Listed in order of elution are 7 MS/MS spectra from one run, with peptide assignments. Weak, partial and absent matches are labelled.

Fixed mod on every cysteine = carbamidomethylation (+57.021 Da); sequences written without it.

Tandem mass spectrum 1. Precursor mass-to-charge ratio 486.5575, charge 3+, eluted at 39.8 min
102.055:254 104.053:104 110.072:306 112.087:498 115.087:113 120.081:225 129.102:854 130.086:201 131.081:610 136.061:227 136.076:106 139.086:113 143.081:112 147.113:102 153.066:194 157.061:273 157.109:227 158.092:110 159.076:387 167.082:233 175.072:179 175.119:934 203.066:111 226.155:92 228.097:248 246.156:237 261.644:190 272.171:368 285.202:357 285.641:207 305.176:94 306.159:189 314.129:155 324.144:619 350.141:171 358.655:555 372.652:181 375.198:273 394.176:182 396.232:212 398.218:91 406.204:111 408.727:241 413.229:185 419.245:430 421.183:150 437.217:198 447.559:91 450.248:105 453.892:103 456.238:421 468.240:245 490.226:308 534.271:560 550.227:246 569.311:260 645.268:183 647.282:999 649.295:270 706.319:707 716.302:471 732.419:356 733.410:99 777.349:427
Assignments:
y1: 175.119
y2: 306.159
y3: 419.245
y4: 534.271
y5: 649.295
y6: 706.319
y7: 777.349
b2: 285.202
y1-H2O: 157.109
y1-NH3: 158.092
precursor-H3PO4³⁺: 453.892
imm. M: 104.053
imm. R-NH3: 112.087
Best match: RKS(+79.97)TQAGDDLMR 75%; RKST(+79.97)QAGDDLMR 25%
The site of the modification is ambiguous.

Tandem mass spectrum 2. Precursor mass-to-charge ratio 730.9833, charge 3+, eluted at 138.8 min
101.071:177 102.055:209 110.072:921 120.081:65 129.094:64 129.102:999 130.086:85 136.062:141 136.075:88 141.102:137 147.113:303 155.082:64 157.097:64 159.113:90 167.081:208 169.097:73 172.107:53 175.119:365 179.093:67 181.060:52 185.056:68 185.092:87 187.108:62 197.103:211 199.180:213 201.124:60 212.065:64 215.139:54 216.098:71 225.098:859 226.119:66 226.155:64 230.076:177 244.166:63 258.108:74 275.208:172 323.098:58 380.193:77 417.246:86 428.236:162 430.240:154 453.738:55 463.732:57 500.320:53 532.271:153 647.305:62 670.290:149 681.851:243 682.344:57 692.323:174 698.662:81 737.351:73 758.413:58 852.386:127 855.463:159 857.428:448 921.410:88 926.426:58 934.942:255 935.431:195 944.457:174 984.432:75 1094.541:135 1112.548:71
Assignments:
y1: 175.119
y3: 417.246
y4: 532.271
y5: 647.305
y7: 857.428
y8: 944.457
y10: 1112.548
b2: 225.098
y8-H2O²⁺: 463.732
y10-H2O: 1094.541
y17-H3PO4²⁺: 934.942
a2: 197.103
imm. E: 102.055
imm. H: 110.072
Best match: HSPSEDKMS(+79.97)PASPIDDIER 70%; HSPSEDKMSPAS(+79.97)PIDDIER 15%; HSPS(+79.97)EDKMSPASPIDDIER 5%
The site of the modification is ambiguous.

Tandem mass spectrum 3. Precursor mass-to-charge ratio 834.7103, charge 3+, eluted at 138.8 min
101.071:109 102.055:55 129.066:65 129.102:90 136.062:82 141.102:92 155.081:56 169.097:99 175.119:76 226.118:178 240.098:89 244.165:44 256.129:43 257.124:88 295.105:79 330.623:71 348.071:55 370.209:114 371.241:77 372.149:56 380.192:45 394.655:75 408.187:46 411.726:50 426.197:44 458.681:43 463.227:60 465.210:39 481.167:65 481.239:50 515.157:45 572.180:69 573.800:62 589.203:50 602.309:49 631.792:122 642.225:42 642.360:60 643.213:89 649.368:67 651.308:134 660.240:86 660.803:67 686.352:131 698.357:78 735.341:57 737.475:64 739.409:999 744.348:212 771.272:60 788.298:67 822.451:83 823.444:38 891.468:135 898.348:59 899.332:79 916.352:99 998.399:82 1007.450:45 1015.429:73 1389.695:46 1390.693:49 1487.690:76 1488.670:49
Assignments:
y1: 175.119
y3: 371.241
y6: 642.360
y7: 739.409
y7²⁺: 370.209
y9: 1007.450
y12²⁺: 631.792
y15: 1487.690
y15²⁺: 744.348
b3: 372.149
b5: 589.203
b6: 660.240
b7: 788.298
b8: 916.352
b9: 1015.429
y8-H3PO4: 822.451
y8-H3PO4²⁺: 411.726
y15-H2O²⁺: 735.341
b2-H2O: 240.098
b4-NH3: 515.157
b5-NH3: 572.180
b6-H2O: 642.225
b6-NH3: 643.213
b7-NH3: 771.272
b8-H2O: 898.348
b8-NH3: 899.332
b9-NH3: 998.399
a1: 101.071
internal GA: 129.066
internal PA-CO: 141.102
internal GP: 155.081
internal PA: 169.097
internal PAG: 226.118
internal PGT: 256.129
internal QQ: 257.124
internal PAGPG: 380.192
internal PAGPGT: 481.239
imm. E: 102.055
Best match: QENCGAQQVPAGPGTST(+79.97)PPSSPVR 95%

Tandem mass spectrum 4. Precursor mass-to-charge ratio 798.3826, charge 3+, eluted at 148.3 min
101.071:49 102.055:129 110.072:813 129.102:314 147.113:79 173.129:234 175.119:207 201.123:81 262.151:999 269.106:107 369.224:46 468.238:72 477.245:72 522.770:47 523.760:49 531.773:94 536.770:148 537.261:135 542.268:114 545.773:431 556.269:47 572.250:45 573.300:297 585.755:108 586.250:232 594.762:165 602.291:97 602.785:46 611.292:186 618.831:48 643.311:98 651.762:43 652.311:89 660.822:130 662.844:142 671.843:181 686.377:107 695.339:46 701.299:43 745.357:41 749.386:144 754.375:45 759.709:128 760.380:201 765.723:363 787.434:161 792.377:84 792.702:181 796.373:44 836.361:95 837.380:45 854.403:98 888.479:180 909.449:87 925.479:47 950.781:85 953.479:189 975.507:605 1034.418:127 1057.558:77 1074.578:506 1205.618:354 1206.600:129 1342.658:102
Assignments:
y1: 175.119
y2: 262.151
y5: 573.300
y6: 686.377
y7: 787.434
y8: 888.479
y9: 975.507
y10: 1074.578
y11: 1205.618
y12²⁺: 671.843
b10²⁺: 594.762
y5-NH3: 556.269
y10-NH3: 1057.558
y12-H2O²⁺: 662.844
b5-H2O: 542.268
b6-H3PO4: 643.311
b8-H3PO4: 854.403
b9-H3PO4: 953.479
b9-H3PO4²⁺: 477.245
b10-H3PO4²⁺: 545.773
b10-H2O²⁺: 585.755
b10-NH3²⁺: 586.250
b11-H3PO4²⁺: 611.292
b11-NH3²⁺: 651.762
b12-H3PO4²⁺: 660.822
b12-NH3²⁺: 701.299
a1: 101.071
precursor-H3PO4³⁺: 765.723
precursor-H2O³⁺: 792.377
precursor-NH3³⁺: 792.702
internal HM: 269.106
imm. H: 110.072
Best match: QRSTST(+79.97)PNVHMVSTTLPVDSR 40%; QRSTS(+79.97)TPNVHMVSTTLPVDSR 30%; QRS(+79.97)TSTPNVHMVSTTLPVDSR 15%; QRST(+79.97)STPNVHMVSTTLPVDSR 10%
The site of the modification is ambiguous.

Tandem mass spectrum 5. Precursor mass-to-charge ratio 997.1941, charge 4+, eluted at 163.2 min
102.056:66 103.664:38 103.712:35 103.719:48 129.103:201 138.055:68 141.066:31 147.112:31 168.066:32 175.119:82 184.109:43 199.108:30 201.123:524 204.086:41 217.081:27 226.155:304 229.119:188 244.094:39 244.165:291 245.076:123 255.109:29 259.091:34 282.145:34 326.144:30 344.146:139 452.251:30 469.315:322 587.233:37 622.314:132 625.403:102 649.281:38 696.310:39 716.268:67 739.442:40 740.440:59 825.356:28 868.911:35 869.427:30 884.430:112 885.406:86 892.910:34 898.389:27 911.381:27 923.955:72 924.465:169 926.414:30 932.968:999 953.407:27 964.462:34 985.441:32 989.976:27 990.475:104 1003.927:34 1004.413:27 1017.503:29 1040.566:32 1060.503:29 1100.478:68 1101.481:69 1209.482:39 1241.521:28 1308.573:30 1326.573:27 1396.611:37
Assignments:
y1: 147.112
y2: 244.165
y4: 469.315
y6: 625.403
y7: 739.442
y10: 1040.566
y17²⁺: 884.430
y18²⁺: 932.968
y18³⁺: 622.314
y19²⁺: 989.976
b2: 229.119
b3: 344.146
b5: 587.233
b6: 716.268
b9: 1100.478
b11: 1326.573
b17²⁺: 1004.413
y1-H2O: 129.103
y2-H2O: 226.155
y18-H2O²⁺: 923.955
y18-NH3²⁺: 924.465
b11-H2O: 1308.573
a2: 201.123
internal DE-CO: 217.081
internal EN: 244.094
internal DE: 245.076
internal EE: 259.091
internal PPS: 282.145
internal PPSGI: 452.251
imm. E: 102.056
b9 iso1: 1101.481
Best match: DLDENEVERPEEENAS(+79.97)ANPPSGIEDETAENGVPKPK 90%

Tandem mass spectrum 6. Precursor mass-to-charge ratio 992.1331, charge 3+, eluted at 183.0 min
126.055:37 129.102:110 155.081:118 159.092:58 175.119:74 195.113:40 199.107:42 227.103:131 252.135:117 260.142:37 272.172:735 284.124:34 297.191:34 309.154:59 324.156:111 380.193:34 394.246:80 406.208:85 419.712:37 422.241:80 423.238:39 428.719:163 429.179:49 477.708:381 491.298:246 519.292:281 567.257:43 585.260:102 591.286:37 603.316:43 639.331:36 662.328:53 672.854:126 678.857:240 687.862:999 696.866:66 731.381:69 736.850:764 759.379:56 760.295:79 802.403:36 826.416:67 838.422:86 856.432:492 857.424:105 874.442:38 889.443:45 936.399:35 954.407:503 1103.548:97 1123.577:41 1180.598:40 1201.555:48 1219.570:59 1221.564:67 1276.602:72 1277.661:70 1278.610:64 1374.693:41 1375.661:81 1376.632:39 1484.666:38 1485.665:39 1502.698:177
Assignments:
y1: 175.119
y2: 272.172
y6: 760.295
y7²⁺: 429.179
y8: 954.407
y8²⁺: 477.708
y11: 1221.564
y13: 1375.661
y14²⁺: 736.850
b2: 260.142
b5: 603.316
b6: 731.381
b8: 889.443
b11: 1219.570
b12: 1276.602
b14: 1502.698
y5-H3PO4: 591.286
y6-H3PO4: 662.328
y7-H3PO4: 759.379
y7-H3PO4²⁺: 380.193
y8-H3PO4: 856.432
y8-H2O: 936.399
y8-H3PO4²⁺: 428.719
y11-H3PO4: 1123.577
y12-H3PO4: 1180.598
y13-H3PO4: 1277.661
y13-H3PO4²⁺: 639.331
y14-H3PO4²⁺: 687.862
b11-H2O: 1201.555
b14-H2O: 1484.666
b14-NH3: 1485.665
internal GP: 155.081
internal PP: 195.113
internal PE-CO: 199.107
internal PE: 227.103
internal PPG: 252.135
internal GPE: 284.124
internal PGPG: 309.154
internal PEP: 324.156
internal PPGPG: 406.208
internal PGPGI: 422.241
internal PPGPGI: 519.292
imm. W: 159.092
Best match: MKETIQGTGSWGPEPPGPGIPPAYSS(+79.97)PR 90%; MKETIQGTGSWGPEPPGPGIPPAYS(+79.97)SPR 10%
The site of the modification is ambiguous.

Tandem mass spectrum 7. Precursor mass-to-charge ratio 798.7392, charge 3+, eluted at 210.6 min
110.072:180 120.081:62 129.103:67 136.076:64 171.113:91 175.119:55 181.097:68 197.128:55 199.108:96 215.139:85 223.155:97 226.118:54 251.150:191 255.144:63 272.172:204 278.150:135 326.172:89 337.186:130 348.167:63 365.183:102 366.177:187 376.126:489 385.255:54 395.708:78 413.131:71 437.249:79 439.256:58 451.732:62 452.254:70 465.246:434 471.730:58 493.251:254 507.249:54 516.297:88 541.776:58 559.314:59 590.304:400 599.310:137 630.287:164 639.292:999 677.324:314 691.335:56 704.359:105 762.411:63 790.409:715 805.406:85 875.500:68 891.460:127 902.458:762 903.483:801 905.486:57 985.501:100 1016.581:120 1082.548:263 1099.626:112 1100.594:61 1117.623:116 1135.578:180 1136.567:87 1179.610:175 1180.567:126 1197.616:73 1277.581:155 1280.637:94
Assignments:
y1: 175.119
y2: 272.172
y3: 385.255
y4: 516.297
y6: 704.359
y7: 805.406
y8: 902.458
y8²⁺: 451.732
y11: 1277.581
y11²⁺: 639.292
b2: 251.150
b3: 366.177
b4: 465.246
b6: 677.324
b7: 790.409
b7²⁺: 395.708
b8²⁺: 452.254
b9: 1016.581
b10: 1117.623
b10²⁺: 559.314
y2-NH3: 255.144
y9-H3PO4: 985.501
y9-H3PO4²⁺: 493.251
y10-H3PO4: 1082.548
y10-H3PO4²⁺: 541.776
y11-H3PO4: 1179.610
y11-H3PO4²⁺: 590.304
y11-H2O²⁺: 630.287
y12-H3PO4: 1280.637
b3-H2O: 348.167
a2: 223.155
a4: 437.249
a7: 762.411
internal TP-CO: 171.113
internal TP-H2O: 181.097
internal VP: 197.128
internal TP: 199.108
internal IT: 215.139
internal PDI: 326.172
internal PPT(+79.97): 376.126
internal PDII: 439.256
imm. H: 110.072
Best match: HLDVPDIIITPPT(+79.97)PTGMMLPR 99%

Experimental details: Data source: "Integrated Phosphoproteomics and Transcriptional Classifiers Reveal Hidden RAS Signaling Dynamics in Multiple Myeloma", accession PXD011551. The sample analysed here came from Homo sapiens. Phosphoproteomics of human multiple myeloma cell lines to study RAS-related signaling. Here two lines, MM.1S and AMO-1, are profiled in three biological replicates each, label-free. Cells lysed in guanidine HCl, trypsin digested, desalted on C18, phosphopeptides enriched by Fe3+-IMAC; nanoLC 3.5 h gradient on C18, Q Exactive Plus, data-dependent HCD, label-free. Sample details: health: multiple myeloma; strain: AMO-1; extract: phosphopeptide enrichment (Fe3+-IMAC). Digestion of the proteins employed trypsin. Instrument: Q Exactive Plus (fragmentation by HCD).